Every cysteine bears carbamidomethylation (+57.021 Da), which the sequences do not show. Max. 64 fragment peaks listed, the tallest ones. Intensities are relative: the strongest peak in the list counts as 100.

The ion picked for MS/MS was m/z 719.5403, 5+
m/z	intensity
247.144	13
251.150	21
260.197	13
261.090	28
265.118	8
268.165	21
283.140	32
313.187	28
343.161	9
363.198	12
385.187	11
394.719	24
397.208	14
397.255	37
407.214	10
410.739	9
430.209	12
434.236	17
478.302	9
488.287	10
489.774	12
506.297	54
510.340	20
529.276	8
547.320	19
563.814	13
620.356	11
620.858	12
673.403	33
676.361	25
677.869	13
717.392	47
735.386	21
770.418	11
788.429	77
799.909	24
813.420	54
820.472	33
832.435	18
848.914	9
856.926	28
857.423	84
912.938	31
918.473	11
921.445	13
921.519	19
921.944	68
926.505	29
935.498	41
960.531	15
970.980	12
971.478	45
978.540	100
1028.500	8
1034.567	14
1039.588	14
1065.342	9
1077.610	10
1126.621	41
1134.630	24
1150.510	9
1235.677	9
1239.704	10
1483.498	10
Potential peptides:
  KYTIPNAFVMEYEEHM[Oxidation]DDETGVGTFYLHIK (0.80)
  KYTIPNAFVM[Oxidation]EYEEHMDDETGVGTFYLHIK (0.20)
Positional isomers that this scan does not fully resolve.
From protein: Membrane-associated protease 1 (RIL182_02786, C7GEF0)
Residues: 96-125
Species: Roseburia intestinalis
Precursor neutral mass: 3592.665 Da
Assigned peaks for the leading candidate: y(2) at 260.20; y(3) at 397.26; y(4) at 510.34; y(5) at 673.40; y(6) at 820.47; y(6)^2 at 410.74; y(7) at 921.52; y(8) at 978.54; y(8)^2 at 489.77; y(9) at 1077.61; y(10) at 1134.63; y(11) at 1235.68; y(19)^2 at 1150.51; b(4) at 506.30; b(6) at 717.39; b(7) at 788.43; b(7)^2 at 394.72; b(8) at 935.50; b(9) at 1034.57; y(8)-H2O at 960.53; b(4)-H2O at 488.29; b(7)-H2O at 770.42; b(8)-NH3 at 918.47; a(4) at 478.30; int FV at 247.14; int LH at 251.15; int ME at 261.09; int YT at 265.12; int PNA at 283.14; int PNAF at 430.21; int PNAFV at 529.28

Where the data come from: The analysed material came from Roseburia intestinalis L1-82. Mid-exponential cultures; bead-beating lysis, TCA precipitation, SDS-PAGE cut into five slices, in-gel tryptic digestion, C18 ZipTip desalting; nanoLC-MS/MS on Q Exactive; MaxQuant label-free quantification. Peptides were generated by digestion with trypsin. Precursors were fragmented using HCD; instrument: Q Exactive.